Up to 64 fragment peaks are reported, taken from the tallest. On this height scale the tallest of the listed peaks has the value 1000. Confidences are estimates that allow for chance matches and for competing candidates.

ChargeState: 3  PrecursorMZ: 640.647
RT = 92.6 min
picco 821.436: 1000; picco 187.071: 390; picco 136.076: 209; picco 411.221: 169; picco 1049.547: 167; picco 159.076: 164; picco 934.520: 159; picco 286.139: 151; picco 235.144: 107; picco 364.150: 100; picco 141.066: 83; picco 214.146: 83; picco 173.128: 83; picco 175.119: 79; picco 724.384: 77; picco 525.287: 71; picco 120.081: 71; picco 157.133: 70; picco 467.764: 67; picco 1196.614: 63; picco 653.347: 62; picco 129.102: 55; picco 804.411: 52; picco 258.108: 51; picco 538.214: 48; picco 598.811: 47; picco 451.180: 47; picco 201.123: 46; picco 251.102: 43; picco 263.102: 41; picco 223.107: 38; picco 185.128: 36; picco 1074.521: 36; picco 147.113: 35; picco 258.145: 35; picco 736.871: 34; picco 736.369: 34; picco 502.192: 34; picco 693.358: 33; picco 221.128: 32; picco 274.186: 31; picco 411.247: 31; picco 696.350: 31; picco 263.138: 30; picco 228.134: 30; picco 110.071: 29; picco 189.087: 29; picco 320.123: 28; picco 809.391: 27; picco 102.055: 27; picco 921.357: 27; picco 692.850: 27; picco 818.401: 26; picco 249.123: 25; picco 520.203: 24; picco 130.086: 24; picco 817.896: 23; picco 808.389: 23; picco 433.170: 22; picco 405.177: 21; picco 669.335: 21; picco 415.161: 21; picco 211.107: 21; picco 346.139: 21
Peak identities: {"y1": 175.119, "y2": 274.186, "y3": 411.247, "y4": 525.287, "y5": 653.347, "y6": 724.384, "y7": 821.436, "y7++": 411.221, "y8": 934.520, "y8++": 467.764, "y9": 1049.547, "y10": 1196.614, "y10++": 598.811, "y12++": 692.850, "y13++": 736.369, "y14++": 817.896, "b2": 187.071, "b3": 286.139, "y7-NH3": 804.411, "y14-NH3++": 809.391, "a2": 159.076, "a3": 258.145, "ST internal": 189.087, "TF-CO internal": 221.128, "YS-CO internal": 223.107, "VY-CO internal": 235.144, "TF internal": 249.123, "YS internal": 251.102, "FD internal": 263.102, "VY internal": 263.138, "TFD-H2O internal": 346.139, "TFD internal": 364.150, "STFD internal": 451.180, "Imm-E": 102.055, "Imm-H": 110.071, "Imm-F": 120.081, "Imm-Y": 136.076, "y12++ M+1": 693.358, "y13++ M+1": 736.871, "y14++ M+1": 818.401}
Peptide candidates:
1. GEVYSSTFDLPAQNHVR - 99%
Formula: C84H126N24O28 | Matched intensity: 80% | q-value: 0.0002 | Observed mass: 1918.919 Da | Order taken from the database: G1-E2, S6-T7

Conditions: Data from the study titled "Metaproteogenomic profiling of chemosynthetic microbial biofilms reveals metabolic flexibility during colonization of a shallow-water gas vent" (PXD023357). Sample conditions: organism: microbial mat metagenome (Epsilon- and Gammaproteobacteria); material: filamentous microbial biofilm; setting: shallow-water marine gas vent, about 3 m depth; extract: total protein, Laemmli buffer and urea, in-gel trypsin digest; method: label-free nanoLC-MS/MS, C18, Q Exactive HF, data-dependent acquisition. Protease: trypsin.